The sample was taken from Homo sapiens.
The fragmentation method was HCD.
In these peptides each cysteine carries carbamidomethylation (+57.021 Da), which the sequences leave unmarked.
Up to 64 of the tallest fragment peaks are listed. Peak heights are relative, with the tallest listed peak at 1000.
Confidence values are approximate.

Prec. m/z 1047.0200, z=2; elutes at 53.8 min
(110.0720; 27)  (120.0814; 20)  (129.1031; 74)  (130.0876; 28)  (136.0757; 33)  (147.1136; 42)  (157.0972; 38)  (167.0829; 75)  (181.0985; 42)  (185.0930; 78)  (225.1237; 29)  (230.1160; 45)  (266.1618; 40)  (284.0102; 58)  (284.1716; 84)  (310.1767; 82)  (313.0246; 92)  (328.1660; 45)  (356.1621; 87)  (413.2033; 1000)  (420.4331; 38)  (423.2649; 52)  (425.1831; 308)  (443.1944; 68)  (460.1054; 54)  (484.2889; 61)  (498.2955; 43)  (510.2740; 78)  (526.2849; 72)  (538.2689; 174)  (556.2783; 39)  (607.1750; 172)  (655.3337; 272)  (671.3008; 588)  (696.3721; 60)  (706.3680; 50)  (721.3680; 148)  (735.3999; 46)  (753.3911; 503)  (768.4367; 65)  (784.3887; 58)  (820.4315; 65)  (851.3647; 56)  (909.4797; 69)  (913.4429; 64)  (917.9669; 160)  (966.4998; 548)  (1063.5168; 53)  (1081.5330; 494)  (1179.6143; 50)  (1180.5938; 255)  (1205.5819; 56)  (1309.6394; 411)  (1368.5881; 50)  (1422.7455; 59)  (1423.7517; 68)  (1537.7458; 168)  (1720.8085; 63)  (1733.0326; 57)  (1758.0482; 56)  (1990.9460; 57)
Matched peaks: 147.1136 = y1 +K, 284.1716 = y2 +H, 484.2889 = y4 +TV, 696.3721 = y6 +PD, 753.3911 = y7 +G, 909.4797 = y9 +GV, 966.4998 = y10 +G, 1081.5330 = y11 +D, 1180.5938 = y12 +V, 1309.6394 = y13 +E, 655.3337 = y13^2+, 1422.7455 = y14 +I, 1537.7458 = y15 +D, 917.9669 = y18^2+ +PSL, 356.1621 = b3 +(-17.03)-QFP, 443.1944 = b4 +S, 556.2783 = b5 +L, 671.3008 = b6 +D, 784.3887 = b7 +I, 913.4429 = b8 +E, 129.1031 = y1-H2O, 130.0876 = y1-NH3, 266.1618 = y2-H2O, 1063.5168 = y11-H2O, 425.1831 = b4-H2O, 538.2689 = b5-H2O, 328.1660 = a3, 157.0972 = internal GV, 167.0829 = internal PS-H2O, 185.0930 = internal PS, 413.2033 = internal PSLD, 526.2849 = internal PSLDI, 110.0720 = imm(H), 120.0814 = imm(F), 1423.7517 = y14 M+1
ID: (-17.03)-QFPSLDIEVDGGVGPDTVHK (90%)
Mods: cyclisation to pyroglutamate on the N-terminus
Chemical formula: C93H141N23O32
Calculated mass: 2092.0113 Da
Mass error: +6.8 ppm
Share of listed intensity explained: 79%
Backbone bonds with an ion: 15 of 19
Protein match: Ribulose-phosphate 3-epimerase (RPE, Q96AT9)
Protein's organism: Homo sapiens
Neutral mass: 2092.025 Da